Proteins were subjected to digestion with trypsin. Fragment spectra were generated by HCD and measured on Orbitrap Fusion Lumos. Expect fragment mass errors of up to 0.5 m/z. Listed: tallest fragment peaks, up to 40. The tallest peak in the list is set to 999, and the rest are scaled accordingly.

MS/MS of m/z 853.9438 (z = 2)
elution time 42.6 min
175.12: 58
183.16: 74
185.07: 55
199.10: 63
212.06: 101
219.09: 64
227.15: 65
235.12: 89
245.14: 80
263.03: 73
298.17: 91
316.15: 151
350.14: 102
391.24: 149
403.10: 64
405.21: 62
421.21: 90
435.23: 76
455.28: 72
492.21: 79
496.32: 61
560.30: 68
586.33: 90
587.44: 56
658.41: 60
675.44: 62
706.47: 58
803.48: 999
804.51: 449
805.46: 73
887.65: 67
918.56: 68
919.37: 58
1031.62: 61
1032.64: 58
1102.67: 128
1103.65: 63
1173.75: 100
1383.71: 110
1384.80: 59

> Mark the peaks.
496.32 → y4
706.47 → y6 +PL
803.48 → y7 +P
918.56 → y8 +D
1031.62 → y9 +L
1102.67 → y10 +A
1173.75 → y11 +A
316.15 → b3 +LSD
183.16 → b2-H2O
298.17 → b3-H2O
658.41 → b7-H2O
435.23 → a4
804.51 → y7 13C
1103.65 → y10 13C

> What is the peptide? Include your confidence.
  LSDFAAALDPPLFMAK: confident, 99%

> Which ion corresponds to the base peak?
m/z 803.48 = y7; the last 7 residues (PPLFMAK), charge 1+.